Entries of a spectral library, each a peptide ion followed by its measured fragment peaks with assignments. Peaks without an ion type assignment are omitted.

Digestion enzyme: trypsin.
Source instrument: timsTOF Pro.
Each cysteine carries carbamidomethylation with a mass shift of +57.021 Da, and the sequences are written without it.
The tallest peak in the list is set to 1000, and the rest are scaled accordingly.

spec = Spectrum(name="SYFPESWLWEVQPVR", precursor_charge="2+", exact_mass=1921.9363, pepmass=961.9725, ms2=[(223.105,26,"a2"),(314.132,27,"internal PES"),(371.238,113,"y3"),(499.298,146,"y4"),(598.366,63,"y5"),(613.297,40,"internal PESWL"),(624.270,27,"b5"),(693.282,26,"b6-H2O"),(727.409,131,"y6"),(754.384,57,"y12-H2O(2+)"),(827.925,28,"y13-H2O(2+)"),(897.375,51,"b7"),(913.485,367,"y7"),(992.444,55,"b8-H2O"),(1010.460,87,"b8"),(1026.570,166,"y8"),(1196.527,33,"b9"),(1212.643,50,"y9"),(1299.688,65,"y10"),(1428.716,25,"y11"),(1525.777,1000,"y12"),(1672.843,586,"y13"),(1922.937,167,"precursor")])
Probability correct: 99%

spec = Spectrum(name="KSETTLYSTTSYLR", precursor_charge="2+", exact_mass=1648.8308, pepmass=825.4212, ms2=[(639.341,12,"y5"),(660.355,32,"b6"),(740.393,21,"y6"),(823.422,16,"b7"),(990.485,96,"y8"),(1103.569,46,"y9"),(1204.617,27,"y10"),(1521.736,15,"y13"),(1649.834,1000,"precursor")])
Probability correct: 99%